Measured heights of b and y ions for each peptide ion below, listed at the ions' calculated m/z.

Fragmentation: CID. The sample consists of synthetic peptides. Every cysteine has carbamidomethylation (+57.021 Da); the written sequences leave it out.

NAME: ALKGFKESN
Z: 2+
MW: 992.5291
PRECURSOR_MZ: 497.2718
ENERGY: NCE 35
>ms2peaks
[185.128, 4] (b2)
[220.093, 4] (y2)
[313.223, 4] (b3)
[349.135, 2] (y3)
[370.245, 10] (b4)
[387.729, 11] (b7²⁺)
[405.211, 100] (y7²⁺)
[431.245, 26] (b8²⁺)
[461.753, 30] (y8²⁺)
[477.230, 14] (y4)
[517.313, 13] (b5)
[624.299, 15] (y5)
[645.408, 6] (b6)
[681.320, 88] (y6)
[774.451, 8] (b7)
[809.415, 19] (y7)
[861.483, 8] (b8)
[922.499, 1] (y8)
END

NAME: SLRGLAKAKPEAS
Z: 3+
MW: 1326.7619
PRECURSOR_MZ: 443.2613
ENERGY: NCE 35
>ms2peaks
[177.087, 3] (y2)
[299.687, 3] (b6²⁺)
[357.224, 6] (b3)
[363.735, 29] (b7²⁺)
[365.708, 13] (y7²⁺)
[399.253, 55] (b8²⁺)
[401.227, 6] (y8²⁺)
[403.182, 15] (y4)
[414.246, 18] (b4)
[463.301, 7] (b9²⁺)
[486.280, 2] (y10²⁺)
[511.827, 5] (b10²⁺)
[527.330, 10] (b5)
[531.277, 8] (y5)
[564.330, 4] (y11²⁺)
[576.348, 39] (b11²⁺)
[598.367, 39] (b6)
[602.314, 24] (y6)
[611.867, 100] (b12²⁺)
[620.872, 7] (y12²⁺)
[726.462, 4] (b7)
[730.409, 4] (y7)
[797.499, 3] (b8)
[801.446, 1] (y8)
[925.594, 1] (b9)
END

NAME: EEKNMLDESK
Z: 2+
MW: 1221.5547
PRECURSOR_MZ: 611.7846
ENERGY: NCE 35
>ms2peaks
[234.145, 67] (y2)
[363.187, 67] (y3)
[478.214, 67] (y4)
[482.742, 100] (y8²⁺)
[538.732, 33] (b9²⁺)
[547.263, 67] (y9²⁺)
[591.298, 67] (y5)
[722.339, 33] (y6)
[836.382, 100] (y7)
[860.382, 33] (b7)
END

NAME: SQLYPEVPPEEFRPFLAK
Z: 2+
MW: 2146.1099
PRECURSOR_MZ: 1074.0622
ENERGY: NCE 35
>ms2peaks
[329.182, 4] (b3)
[492.245, 4] (b4)
[575.355, 3] (y5)
[665.861, 8] (y11²⁺)
[715.396, 3] (y12²⁺)
[718.341, 2] (b6)
[817.409, 13] (b7)
[828.443, 32] (y14²⁺)
[878.525, 5] (y7)
[909.975, 11] (y15²⁺)
[965.491, 4] (b16²⁺)
[966.517, 5] (y16²⁺)
[1001.009, 6] (b17²⁺)
[1007.567, 5] (y8)
[1011.515, 2] (b9)
[1030.546, 5] (y17²⁺)
[1233.663, 5] (y10)
[1269.600, 1] (b11)
[1330.715, 100] (y11)
[1429.784, 4] (y12)
[1558.826, 1] (y13)
[1572.769, 3] (b13)
[1655.879, 34] (y14)
[1818.943, 2] (y15)
[1929.974, 1] (b16)
END

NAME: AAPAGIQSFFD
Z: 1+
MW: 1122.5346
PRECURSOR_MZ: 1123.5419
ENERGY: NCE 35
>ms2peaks
[481.277, 2] (b6)
[515.214, 2] (y4)
[609.336, 5] (b7)
[643.272, 5] (y5)
[696.367, 3] (b8)
[756.356, 2] (y6)
[813.378, 1] (y7)
[843.436, 26] (b9)
[981.468, 100] (y9)
[990.504, 29] (b10)
END

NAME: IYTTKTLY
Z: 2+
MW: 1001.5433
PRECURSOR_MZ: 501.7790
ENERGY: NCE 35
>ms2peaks
[182.081, 14] (y1)
[277.155, 36] (b2)
[295.165, 2] (y2)
[354.700, 5] (b6²⁺)
[378.202, 6] (b3)
[396.213, 3] (y3)
[411.242, 8] (b7²⁺)
[445.237, 1] (y7²⁺)
[479.250, 2] (b4)
[524.308, 3] (y4)
[607.345, 2] (b5)
[625.356, 10] (y5)
[708.393, 5] (b6)
[726.403, 100] (y6)
[821.477, 21] (b7)
[889.467, 5] (y7)
END

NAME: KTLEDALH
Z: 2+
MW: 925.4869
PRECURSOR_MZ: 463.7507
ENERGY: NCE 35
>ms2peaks
[156.077, 21] (y1)
[269.161, 2] (y2)
[340.198, 8] (y3)
[386.216, 6] (b7²⁺)
[399.703, 4] (y7²⁺)
[455.225, 100] (y4)
[584.267, 6] (y5)
[587.304, 8] (b5)
[658.341, 2] (b6)
[697.352, 15] (y6)
[771.425, 31] (b7)
[798.399, 33] (y7)
END

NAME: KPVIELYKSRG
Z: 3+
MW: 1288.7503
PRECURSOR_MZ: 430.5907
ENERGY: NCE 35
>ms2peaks
[305.669, 2] (y5²⁺)
[319.172, 4] (y3)
[362.211, 8] (y6²⁺)
[447.267, 5] (y4)
[483.274, 5] (y8²⁺)
[529.816, 1] (b9²⁺)
[532.809, 8] (y9²⁺)
[567.350, 3] (b5)
[581.335, 100] (y10²⁺)
[610.331, 4] (y5)
[680.434, 1] (b6)
[723.415, 2] (y6)
[852.457, 2] (y7)
[965.541, 2] (y8)
END

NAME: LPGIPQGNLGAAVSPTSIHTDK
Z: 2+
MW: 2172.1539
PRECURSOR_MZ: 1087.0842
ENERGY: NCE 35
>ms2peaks
[363.187, 2] (y3)
[381.250, 3] (b4)
[500.246, 7] (y4)
[606.361, 2] (b6)
[613.330, 2] (y5)
[663.382, 2] (b7)
[700.362, 3] (y6)
[777.425, 3] (b8)
[784.407, 2] (y16²⁺)
[801.410, 2] (y7)
[890.509, 4] (b9)
[896.963, 100] (y18²⁺)
[898.463, 40] (y8)
[905.994, 4] (b19²⁺)
[947.531, 2] (b10)
[953.505, 6] (y19²⁺)
[956.518, 8] (b20²⁺)
[982.016, 18] (y20²⁺)
[985.495, 37] (y9)
[1014.031, 25] (b21²⁺)
[1018.568, 4] (b11)
[1030.542, 19] (y21²⁺)
[1155.600, 14] (y11)
[1188.674, 14] (b13)
[1226.638, 6] (y12)
[1275.706, 6] (b14)
[1283.659, 19] (y13)
[1396.743, 5] (y14)
[1510.786, 2] (y15)
[1560.838, 1] (b17)
[1567.807, 6] (y16)
[1673.922, 6] (b18)
[1792.919, 23] (y18)
[1810.981, 1] (b19)
END

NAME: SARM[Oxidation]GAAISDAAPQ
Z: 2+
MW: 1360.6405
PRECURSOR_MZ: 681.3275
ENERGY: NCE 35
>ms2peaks
[244.129, 37] (y2)
[315.166, 4] (y3)
[559.767, 6] (b12²⁺)
[588.262, 8] (y6)
[590.271, 3] (b6)
[602.293, 2] (y12²⁺)
[608.293, 9] (b13²⁺)
[661.309, 3] (b7)
[701.346, 1] (y7)
[772.384, 2] (y8)
[774.393, 15] (b8)
[861.425, 3] (b9)
[976.452, 3] (b10)
[1047.478, 10] (y11)
[1118.526, 100] (b12)
END

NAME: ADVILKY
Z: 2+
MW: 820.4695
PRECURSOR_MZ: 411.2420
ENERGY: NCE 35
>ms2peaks
[182.081, 99] (y1)
[187.071, 21] (b2)
[286.140, 34] (b3)
[310.176, 19] (y2)
[318.210, 18] (y5²⁺)
[320.705, 12] (b6²⁺)
[399.224, 33] (b4)
[423.260, 59] (y3)
[512.308, 66] (b5)
[536.344, 75] (y4)
[635.413, 57] (y5)
[640.403, 100] (b6)
[750.440, 3] (y6)
END

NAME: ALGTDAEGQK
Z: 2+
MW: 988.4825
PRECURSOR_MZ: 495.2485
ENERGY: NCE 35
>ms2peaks
[185.128, 24] (b2)
[242.150, 3] (b3)
[332.193, 7] (y3)
[343.198, 6] (b4)
[403.188, 13] (y8²⁺)
[458.225, 7] (b5)
[459.730, 11] (y9²⁺)
[461.235, 5] (y4)
[529.262, 1] (b6)
[532.273, 6] (y5)
[647.299, 14] (y6)
[658.304, 4] (b7)
[748.347, 8] (y7)
[805.369, 100] (y8)
[843.384, 3] (b9)
END

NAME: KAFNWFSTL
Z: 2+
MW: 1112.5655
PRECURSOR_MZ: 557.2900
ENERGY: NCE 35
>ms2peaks
[200.139, 2] (b2)
[231.129, 2] (b4²⁺)
[233.150, 44] (y2)
[320.182, 36] (y3)
[347.208, 14] (b3)
[397.703, 8] (b6²⁺)
[441.219, 3] (b7²⁺)
[461.251, 26] (b4)
[467.250, 58] (y4)
[491.743, 46] (b8²⁺)
[647.330, 87] (b5)
[653.329, 33] (y5)
[767.372, 21] (y6)
[794.398, 98] (b6)
[881.430, 80] (b7)
[914.441, 9] (y7)
[982.478, 100] (b8)
END